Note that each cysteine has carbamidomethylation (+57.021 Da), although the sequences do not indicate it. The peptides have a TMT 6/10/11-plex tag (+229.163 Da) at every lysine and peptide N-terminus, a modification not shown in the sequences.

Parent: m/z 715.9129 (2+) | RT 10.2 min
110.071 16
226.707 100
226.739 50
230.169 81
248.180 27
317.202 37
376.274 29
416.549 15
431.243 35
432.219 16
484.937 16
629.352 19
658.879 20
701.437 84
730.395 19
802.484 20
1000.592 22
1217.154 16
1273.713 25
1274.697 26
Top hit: SNPTTPEVK (confidence 99%)
Modifications: only the fixed ones; Formula: C57[13C]8H109N13[15N]2O20; Theoretical neutral mass: 1429.8182 Da; Mass error: -4.9 ppm; Intensity explained: 51%; Cleavages seen: 5 of 8; Order not shown by the fragments: P3-T4, P6-V8
Peak labels: tag ion 230.169 | b(1) 317.202 | y(1) 376.274 | b(2) 431.243 | b(4) 629.352 | y(4) 701.437 | b(5) 730.395 | y(5) 802.484 | y(7) 1000.592

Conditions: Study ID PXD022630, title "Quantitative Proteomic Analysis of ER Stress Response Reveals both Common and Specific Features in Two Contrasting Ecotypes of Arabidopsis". The sample was taken from Arabidopsis thaliana. Whole 9-day-old seedlings treated 12 h with 5 µg/mL tunicamycin or untreated; urea lysis, TCA precipitation, trypsin digestion, TMT labelling, high-pH reverse-phase fractionation, nanoLC-MS/MS on Q Exactive Plus. Proteolytic enzyme: trypsin. The peptide ions were fragmented by HCD.